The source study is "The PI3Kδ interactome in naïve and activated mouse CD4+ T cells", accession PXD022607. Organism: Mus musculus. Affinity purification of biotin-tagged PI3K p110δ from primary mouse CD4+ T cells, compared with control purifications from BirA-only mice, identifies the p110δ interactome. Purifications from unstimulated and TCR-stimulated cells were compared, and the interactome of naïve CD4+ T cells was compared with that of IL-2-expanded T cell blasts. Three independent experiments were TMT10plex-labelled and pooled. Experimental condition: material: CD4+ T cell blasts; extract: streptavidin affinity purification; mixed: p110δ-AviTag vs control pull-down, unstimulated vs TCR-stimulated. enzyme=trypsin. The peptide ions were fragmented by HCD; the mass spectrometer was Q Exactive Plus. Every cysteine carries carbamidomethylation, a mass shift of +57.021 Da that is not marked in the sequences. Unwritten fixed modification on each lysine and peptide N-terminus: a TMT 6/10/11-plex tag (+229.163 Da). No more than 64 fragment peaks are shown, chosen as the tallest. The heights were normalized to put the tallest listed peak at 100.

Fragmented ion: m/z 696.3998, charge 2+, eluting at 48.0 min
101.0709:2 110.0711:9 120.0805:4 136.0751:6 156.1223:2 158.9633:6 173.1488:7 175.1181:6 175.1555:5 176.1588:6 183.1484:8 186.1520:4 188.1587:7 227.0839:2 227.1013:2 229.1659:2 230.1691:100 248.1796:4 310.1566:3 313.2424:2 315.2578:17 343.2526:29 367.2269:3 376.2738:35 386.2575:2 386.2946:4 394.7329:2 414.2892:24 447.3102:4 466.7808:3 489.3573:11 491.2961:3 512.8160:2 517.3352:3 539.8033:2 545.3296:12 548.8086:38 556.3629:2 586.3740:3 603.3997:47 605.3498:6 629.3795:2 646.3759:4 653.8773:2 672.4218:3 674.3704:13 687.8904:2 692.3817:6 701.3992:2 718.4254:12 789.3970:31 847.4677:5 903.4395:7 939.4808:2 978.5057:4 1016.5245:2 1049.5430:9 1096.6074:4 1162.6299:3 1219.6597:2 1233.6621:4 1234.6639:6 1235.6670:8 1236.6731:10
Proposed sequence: LAMEN(+0.98)NIK, probability 99%
Modifications: deamidation on N5
Intensity explained: 65%
Backbone bonds with an ion: 7 of 7
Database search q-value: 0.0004
Source protein: Lipoamide acyltransferase component of branched-chain alpha-keto acid dehydrogenase complex, mitochondrial (Dbt, P53395)
Organism: Mus musculus
Assignments:
230.1691 → cleaved tag
315.2578 → a(1)
343.2526 → b(1)
376.2738 → y(1)
386.2946 → a(2)
414.2892 → b(2)
489.3573 → y(2)
517.3352 → a(3)
545.3296 → b(3)
586.3740 → y(3)-NH3
603.3997 → y(3)
646.3759 → a(4)
674.3704 → b(4)
687.8904 → p-NH3^2+
701.3992 → y(4)-NH3
718.4254 → y(4)
789.3970 → b(5)
847.4677 → y(5)
903.4395 → b(6)
978.5057 → y(6)
1016.5245 → b(7)
1049.5430 → y(7)